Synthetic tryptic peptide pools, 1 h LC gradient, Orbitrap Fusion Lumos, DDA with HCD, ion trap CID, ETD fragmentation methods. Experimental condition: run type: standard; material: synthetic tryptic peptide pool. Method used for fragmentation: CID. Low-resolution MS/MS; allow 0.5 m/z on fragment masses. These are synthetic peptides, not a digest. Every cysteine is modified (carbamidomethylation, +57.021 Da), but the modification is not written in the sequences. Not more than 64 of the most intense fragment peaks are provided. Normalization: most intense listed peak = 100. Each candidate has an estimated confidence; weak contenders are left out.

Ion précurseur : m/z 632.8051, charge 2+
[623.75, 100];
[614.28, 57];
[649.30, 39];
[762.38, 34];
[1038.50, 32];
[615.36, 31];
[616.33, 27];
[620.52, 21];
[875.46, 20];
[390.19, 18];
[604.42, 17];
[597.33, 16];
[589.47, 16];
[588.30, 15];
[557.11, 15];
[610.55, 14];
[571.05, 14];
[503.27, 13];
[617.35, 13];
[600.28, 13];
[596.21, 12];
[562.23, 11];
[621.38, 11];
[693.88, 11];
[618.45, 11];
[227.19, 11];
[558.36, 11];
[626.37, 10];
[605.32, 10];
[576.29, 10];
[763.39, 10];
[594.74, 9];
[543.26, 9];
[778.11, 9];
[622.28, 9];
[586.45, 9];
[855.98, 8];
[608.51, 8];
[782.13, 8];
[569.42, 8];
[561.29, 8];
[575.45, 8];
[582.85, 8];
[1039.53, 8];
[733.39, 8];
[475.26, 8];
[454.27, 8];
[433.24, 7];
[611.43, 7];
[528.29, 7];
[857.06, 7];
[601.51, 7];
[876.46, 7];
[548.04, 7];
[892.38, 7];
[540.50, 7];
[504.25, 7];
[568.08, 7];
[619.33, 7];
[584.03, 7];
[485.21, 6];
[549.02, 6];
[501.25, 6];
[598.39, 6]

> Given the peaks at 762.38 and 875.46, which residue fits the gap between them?
Difference 113.08, in line with leucine or isoleucine (L/I) (residue mass 113.08).

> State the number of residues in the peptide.
Length: 10 residues.

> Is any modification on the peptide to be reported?
Nope.

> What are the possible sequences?
PEYLLSEEER (99%)

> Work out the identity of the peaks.
parent-H2O²⁺ 623.75, y5 649.30, y6 762.38, y8 1038.50, y7 875.46, b3 390.19, b4 503.27, y4 562.23, b2 227.19, y6 isotope 763.39, y8 isotope 1039.53, a4 475.26, y3 433.24, y7 isotope 876.46, b4-H2O 485.21

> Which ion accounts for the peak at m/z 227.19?
At m/z 227.19: b2, corresponding to the first 2 residues (PE), charge 1+.

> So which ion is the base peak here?
The ion parent-H2O²⁺ gives the peak at m/z 623.75; it corresponds to the whole peptide after loss of water.